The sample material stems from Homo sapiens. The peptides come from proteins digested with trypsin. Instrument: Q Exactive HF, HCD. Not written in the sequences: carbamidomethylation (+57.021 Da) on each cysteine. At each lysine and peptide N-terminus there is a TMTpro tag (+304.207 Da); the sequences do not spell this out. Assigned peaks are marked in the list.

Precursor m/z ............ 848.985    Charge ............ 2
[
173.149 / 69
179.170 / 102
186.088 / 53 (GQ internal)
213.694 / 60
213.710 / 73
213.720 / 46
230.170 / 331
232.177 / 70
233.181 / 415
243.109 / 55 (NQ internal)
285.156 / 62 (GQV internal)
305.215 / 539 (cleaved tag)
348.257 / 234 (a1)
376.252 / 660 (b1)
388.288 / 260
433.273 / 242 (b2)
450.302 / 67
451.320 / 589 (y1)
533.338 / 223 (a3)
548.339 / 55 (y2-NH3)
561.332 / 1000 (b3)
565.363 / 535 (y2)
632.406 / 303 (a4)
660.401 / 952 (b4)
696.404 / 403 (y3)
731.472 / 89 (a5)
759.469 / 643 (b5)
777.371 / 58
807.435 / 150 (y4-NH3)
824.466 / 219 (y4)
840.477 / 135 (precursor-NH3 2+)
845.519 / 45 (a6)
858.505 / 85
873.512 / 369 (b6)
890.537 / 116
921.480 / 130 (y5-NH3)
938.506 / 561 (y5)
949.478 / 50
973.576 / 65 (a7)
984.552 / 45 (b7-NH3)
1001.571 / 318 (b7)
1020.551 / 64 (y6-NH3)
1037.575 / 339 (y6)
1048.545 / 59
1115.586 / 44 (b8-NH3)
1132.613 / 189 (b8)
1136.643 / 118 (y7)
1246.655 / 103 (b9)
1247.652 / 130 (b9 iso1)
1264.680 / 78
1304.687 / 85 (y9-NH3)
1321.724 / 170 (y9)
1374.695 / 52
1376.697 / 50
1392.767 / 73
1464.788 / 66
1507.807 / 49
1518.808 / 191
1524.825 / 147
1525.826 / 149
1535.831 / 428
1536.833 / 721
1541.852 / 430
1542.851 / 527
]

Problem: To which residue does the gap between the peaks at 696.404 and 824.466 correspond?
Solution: The residue matching the gap of 128.062 is glutamine (Q), residue mass 128.059.

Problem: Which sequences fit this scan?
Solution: AGQVVNQMNK
Certainty: 0.99

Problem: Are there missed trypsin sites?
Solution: No.